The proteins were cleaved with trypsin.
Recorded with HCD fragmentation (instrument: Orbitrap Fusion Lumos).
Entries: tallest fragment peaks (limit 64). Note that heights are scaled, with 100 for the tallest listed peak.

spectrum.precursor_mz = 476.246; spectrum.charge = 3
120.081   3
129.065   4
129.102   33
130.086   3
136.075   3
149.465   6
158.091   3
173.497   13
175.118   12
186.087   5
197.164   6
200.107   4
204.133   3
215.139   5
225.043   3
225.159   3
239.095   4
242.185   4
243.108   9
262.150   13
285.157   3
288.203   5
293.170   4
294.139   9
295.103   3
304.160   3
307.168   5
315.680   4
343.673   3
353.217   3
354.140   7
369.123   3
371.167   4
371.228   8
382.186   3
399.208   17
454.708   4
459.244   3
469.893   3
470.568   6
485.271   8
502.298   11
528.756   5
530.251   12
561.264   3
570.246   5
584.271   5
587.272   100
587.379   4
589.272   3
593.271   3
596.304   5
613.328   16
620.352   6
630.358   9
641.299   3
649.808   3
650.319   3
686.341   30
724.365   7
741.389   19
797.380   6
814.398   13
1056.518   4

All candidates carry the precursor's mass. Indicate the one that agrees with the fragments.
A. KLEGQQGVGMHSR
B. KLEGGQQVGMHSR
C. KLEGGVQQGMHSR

B, which is KLEGGQQVGMHSR.

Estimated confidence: almost certain, 99%
Ions assigned:
y1-NH3: 158.091
y1: 175.118
int. GQ: 186.087
y3 2+: 200.107
b2-NH3: 225.159
b2: 242.185
int. GGQ: 243.108
y2: 262.150
int. QVG: 285.157
y5 2+: 294.139
b6 2+: 307.168
y6 2+: 343.673
b3-H2O: 353.217
int. GGQQ: 371.167
b3: 371.228
y3-NH3: 382.186
y3: 399.208
parent-NH3 3+: 470.568
b5: 485.271
y10 2+: 528.756
y4: 530.251
y5-NH3: 570.246
y11-H2O 2+: 584.271
y5: 587.272
y11 2+: 593.271
b6-NH3: 596.304
b6: 613.328
y12-NH3 2+: 641.299
y12 2+: 649.808
y6: 686.341
b7-NH3: 724.365
b7: 741.389
y7-NH3: 797.380
y7: 814.398